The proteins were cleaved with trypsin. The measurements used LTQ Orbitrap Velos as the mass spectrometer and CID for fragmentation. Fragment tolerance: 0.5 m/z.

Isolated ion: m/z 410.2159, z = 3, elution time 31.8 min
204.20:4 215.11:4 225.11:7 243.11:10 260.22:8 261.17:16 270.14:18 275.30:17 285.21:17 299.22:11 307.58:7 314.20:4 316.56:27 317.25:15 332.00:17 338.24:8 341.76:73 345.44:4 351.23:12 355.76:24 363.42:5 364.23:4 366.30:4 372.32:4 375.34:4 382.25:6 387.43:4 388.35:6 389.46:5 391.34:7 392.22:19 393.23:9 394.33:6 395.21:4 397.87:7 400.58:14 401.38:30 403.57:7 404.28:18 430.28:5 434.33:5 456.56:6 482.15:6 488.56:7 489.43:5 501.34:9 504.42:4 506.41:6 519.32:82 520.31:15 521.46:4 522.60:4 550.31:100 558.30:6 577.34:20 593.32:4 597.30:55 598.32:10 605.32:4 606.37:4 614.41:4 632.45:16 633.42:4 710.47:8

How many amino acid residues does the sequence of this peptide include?
It contains 12 residues.

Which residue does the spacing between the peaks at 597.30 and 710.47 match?
A residue mass of 113.08, that of leucine or isoleucine (L/I), matches the observed gap of 113.17.

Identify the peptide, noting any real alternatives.
ALHAGM(ox)IDSLGK
Probability: 95%

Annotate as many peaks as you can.
mz,ion
204.20,y2
317.25,y3
404.28,y4
519.32,y5
260.22,y5²⁺
632.45,y6
597.30,b6
710.47,b7
355.76,b7²⁺
501.34,y5-H2O
299.22,b6²⁺ or y3-H2O
520.31,y5+i
598.32,b6+i
633.42,y6+i

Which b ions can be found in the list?
b6 and b7.

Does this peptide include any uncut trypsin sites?
No missed sites.

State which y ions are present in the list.
y2, y3, y4, y5 and y6.